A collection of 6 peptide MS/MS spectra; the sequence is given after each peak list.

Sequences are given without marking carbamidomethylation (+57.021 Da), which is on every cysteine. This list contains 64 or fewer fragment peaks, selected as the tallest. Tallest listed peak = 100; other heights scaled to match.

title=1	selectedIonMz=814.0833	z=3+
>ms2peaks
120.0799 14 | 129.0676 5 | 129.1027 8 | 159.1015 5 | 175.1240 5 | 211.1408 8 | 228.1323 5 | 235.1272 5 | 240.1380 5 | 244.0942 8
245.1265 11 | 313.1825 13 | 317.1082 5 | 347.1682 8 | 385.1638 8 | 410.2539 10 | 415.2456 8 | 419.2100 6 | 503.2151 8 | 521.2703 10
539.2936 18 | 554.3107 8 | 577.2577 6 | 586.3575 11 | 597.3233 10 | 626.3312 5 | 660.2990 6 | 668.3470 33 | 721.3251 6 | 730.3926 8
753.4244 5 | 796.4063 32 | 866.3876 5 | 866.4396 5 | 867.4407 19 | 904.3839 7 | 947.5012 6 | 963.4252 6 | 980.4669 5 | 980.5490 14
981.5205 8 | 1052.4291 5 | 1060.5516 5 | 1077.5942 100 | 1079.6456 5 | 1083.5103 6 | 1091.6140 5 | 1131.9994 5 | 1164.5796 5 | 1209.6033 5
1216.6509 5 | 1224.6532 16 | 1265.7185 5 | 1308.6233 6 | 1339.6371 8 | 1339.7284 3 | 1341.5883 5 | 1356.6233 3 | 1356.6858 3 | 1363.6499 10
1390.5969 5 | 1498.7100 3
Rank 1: AIQAFGAAGLSNDFPLAQFFAGAR - very likely
Formula: C113H166N30O31 | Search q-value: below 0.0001 | Residues the ladder does not order: A1-Q3, A4-A8, G9-D13, F19-R24
Peaks accounted for: [(120.0799, "immonium F"), (245.1265, "int(FP)"), (313.1825, "b3"), (317.1082, "int(SND)"), (347.1682, "int(QAF)"), (539.2936, "y10(2+)"), (668.3470, "y6"), (730.3926, "b8"), (796.4063, "y7"), (867.4407, "y8"), (980.5490, "y9"), (1060.5516, "y10-NH3"), (1077.5942, "y10"), (1224.6532, "y11"), (1363.6499, "b14")]

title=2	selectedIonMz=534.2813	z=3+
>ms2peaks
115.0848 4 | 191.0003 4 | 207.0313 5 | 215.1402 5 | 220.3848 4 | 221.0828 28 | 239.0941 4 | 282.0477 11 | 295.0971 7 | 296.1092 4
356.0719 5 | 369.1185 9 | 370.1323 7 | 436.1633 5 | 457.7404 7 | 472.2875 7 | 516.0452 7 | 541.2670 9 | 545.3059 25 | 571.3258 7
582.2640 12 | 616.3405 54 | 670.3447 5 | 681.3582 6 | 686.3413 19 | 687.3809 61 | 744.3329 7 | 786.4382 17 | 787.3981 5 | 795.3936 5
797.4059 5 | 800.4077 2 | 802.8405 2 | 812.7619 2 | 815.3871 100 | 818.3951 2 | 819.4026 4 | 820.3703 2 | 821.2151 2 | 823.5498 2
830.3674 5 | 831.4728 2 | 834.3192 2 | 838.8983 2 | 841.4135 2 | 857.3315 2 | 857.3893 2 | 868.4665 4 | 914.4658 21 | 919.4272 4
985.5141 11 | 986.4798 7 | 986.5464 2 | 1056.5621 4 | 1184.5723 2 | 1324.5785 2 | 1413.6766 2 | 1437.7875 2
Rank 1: TRLEADEVAAQLER - near certain
Formula: C66H113N21O25 | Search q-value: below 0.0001 | Residues the ladder does not order: T1-A5, L12-R14
Peaks accounted for: [(457.7404, "b8(2+)"), (545.3059, "y4"), (571.3258, "b5"), (616.3405, "y5"), (670.3447, "y6-NH3"), (686.3413, "b6"), (687.3809, "y6"), (786.4382, "y7"), (787.3981, "a7"), (815.3871, "b7"), (914.4658, "b8"), (985.5141, "b9"), (1184.5723, "b11")]

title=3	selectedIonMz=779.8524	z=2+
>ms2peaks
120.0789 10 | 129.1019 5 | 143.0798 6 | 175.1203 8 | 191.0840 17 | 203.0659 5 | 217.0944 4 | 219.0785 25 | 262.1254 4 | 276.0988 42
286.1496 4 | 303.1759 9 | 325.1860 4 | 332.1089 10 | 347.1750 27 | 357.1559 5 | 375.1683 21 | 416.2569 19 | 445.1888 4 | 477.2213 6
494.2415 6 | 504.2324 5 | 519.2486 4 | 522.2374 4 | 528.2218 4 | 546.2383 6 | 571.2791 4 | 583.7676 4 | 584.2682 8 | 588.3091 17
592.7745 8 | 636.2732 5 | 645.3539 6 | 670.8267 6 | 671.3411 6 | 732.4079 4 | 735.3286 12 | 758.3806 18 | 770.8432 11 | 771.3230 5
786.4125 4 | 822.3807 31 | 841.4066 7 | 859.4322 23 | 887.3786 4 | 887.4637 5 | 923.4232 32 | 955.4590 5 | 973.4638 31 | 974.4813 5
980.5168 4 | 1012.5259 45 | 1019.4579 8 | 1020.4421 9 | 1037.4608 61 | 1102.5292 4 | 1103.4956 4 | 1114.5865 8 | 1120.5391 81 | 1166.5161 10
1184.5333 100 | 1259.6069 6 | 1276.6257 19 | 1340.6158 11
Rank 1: SMGVFNTSM[Oxidation]GDLQR - near certain
Formula: C63H103N19O23S2 | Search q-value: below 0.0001 | Residues the ladder does not order: S1-M2, S8-M9, G10-D11
Peaks accounted for: [(120.0789, "immonium F"), (175.1203, "y1"), (191.0840, "a2"), (219.0785, "b2"), (276.0988, "b3"), (286.1496, "y2-NH3"), (303.1759, "y2"), (347.1750, "a4"), (357.1559, "b4-H2O"), (375.1683, "b4"), (416.2569, "y3"), (494.2415, "a5"), (504.2324, "b5-H2O"), (522.2374, "b5"), (571.2791, "y5-NH3"), (583.7676, "y10-H2O(2+)"), (584.2682, "y10-NH3(2+)"), (588.3091, "y5"), (592.7745, "y10(2+)"), (636.2732, "b6"), (670.8267, "y12(2+)"), (671.3411, "y6-CH4SO"), (758.3806, "y7-CH4SO"), (770.8432, "prec-H2O(2+)"), (822.3807, "y7"), (923.4232, "y8"), (973.4638, "y9-CH4SO"), (1019.4579, "y9-H2O"), (1020.4421, "y9-NH3"), (1037.4608, "y9"), (1120.5391, "y10-CH4SO"), (1166.5161, "y10-H2O"), (1184.5333, "y10"), (1276.6257, "y12-CH4SO"), (1340.6158, "y12")]

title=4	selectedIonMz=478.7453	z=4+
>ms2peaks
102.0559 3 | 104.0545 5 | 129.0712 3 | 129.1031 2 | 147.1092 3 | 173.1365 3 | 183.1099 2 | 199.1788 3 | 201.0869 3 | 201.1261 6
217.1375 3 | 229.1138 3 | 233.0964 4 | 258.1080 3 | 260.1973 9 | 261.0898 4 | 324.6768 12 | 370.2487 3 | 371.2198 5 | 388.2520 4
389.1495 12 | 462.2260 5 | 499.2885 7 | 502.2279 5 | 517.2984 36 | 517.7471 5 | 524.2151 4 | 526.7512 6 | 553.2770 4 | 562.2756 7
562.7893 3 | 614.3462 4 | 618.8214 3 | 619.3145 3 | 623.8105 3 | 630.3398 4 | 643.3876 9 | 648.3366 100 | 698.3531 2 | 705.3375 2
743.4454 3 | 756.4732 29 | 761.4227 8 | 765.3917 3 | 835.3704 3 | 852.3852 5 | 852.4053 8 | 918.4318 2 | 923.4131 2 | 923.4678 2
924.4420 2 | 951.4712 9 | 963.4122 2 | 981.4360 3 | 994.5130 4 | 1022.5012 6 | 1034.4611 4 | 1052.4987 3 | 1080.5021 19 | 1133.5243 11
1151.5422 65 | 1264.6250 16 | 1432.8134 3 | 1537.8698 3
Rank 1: SGNQHKAEVEAIMEQLK - near certain
Formula: C80H134N24O28S | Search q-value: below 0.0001 | Residues the ladder does not order: S1-H5, K6-E8, L16-K17
Peaks accounted for: [(102.0559, "immonium E"), (104.0545, "immonium M"), (129.1031, "y1-H2O"), (201.0869, "int(AE)"), (233.0964, "int(ME-CO)"), (258.1080, "int(EQ)"), (260.1973, "y2"), (261.0898, "int(ME)"), (324.6768, "y5(2+)"), (388.2520, "y3"), (389.1495, "int(MEQ)"), (499.2885, "y4-H2O"), (517.2984, "y4"), (524.2151, "b5"), (623.8105, "b12-H2O(2+)"), (630.3398, "y5-H2O"), (648.3366, "y5"), (705.3375, "b7-H2O"), (761.4227, "y6"), (835.3704, "b8-NH3"), (852.4053, "b8"), (923.4678, "a9"), (951.4712, "b9"), (1080.5021, "b10"), (1133.5243, "b11-H2O"), (1151.5422, "b11"), (1264.6250, "b12")]

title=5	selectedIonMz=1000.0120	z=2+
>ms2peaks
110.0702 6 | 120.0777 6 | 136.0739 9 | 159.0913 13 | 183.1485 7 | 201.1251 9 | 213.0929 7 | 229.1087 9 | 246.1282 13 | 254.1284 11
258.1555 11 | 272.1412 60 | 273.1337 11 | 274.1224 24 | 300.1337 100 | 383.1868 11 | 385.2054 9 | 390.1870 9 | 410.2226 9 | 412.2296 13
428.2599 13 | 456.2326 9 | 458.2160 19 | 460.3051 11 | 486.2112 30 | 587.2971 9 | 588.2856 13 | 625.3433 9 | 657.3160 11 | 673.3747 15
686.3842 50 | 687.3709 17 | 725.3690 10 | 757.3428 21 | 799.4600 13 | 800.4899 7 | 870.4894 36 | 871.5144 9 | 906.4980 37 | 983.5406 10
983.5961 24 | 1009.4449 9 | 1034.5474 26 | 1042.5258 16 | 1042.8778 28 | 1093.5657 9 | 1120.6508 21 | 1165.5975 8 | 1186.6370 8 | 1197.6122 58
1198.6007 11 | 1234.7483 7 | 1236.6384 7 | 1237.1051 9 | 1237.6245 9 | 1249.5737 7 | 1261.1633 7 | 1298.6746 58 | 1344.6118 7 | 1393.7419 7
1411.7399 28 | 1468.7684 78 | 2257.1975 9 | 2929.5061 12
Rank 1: LCSGIGLTYQSSSNALSIK - very likely
Formula: C85H143N23O30S | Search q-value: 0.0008 | Residues the ladder does not order: L1-C2, S3-I5, S11-A15, L16-K19
Peaks accounted for: [(136.0739, "immonium Y"), (246.1282, "a2"), (274.1224, "b2"), (460.3051, "y4"), (588.2856, "b6"), (906.4980, "y9"), (1034.5474, "y10"), (1197.6122, "y11"), (1249.5737, "b12-H2O"), (1298.6746, "y12"), (1393.7419, "y13-H2O"), (1411.7399, "y13"), (1468.7684, "y14")]

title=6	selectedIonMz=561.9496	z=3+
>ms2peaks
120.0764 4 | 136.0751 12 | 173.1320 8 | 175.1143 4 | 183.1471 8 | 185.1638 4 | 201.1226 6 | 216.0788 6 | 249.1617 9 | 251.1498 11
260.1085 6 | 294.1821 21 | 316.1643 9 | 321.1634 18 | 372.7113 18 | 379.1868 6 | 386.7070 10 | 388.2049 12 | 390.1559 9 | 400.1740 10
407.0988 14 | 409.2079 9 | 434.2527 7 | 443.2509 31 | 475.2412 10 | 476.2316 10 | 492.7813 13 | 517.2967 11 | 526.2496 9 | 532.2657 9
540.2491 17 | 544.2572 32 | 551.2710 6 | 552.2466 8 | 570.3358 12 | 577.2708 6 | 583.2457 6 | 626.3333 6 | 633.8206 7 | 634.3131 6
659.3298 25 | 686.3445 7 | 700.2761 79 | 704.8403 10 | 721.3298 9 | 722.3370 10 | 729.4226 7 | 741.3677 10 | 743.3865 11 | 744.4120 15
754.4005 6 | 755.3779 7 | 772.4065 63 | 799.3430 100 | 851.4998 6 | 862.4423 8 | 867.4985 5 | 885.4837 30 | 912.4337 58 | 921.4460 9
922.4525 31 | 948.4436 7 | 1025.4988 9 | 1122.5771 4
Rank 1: LHHSSPILVCMDFK - near certain
Formula: C75H118N20O20S2 | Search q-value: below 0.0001 | Taxon: Sus scrofa | Residues the ladder does not order: L1-H2, F13-K14
Peaks accounted for: [(251.1498, "b2"), (294.1821, "y2"), (321.1634, "b6-H2O(2+)"), (386.7070, "b7(2+)"), (388.2049, "b3"), (400.1740, "y6(2+)"), (409.2079, "y3"), (434.2527, "b8-H2O(2+)"), (443.2509, "b8(2+)"), (475.2412, "b4"), (492.7813, "b9(2+)"), (540.2491, "y4"), (544.2572, "b5-H2O"), (659.3298, "b6"), (700.2761, "y5"), (744.4120, "a7"), (754.4005, "b7-H2O"), (772.4065, "b7"), (799.3430, "y6"), (867.4985, "b8-H2O"), (885.4837, "b8"), (912.4337, "y7"), (1025.4988, "y8"), (1122.5771, "y9")]

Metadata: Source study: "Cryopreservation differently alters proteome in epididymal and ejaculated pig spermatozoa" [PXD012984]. Derived from Sus scrofa domesticus. Recorded for this sample: material: spermatozoa. Cleaved with trypsin. Measured on TripleTOF 5600.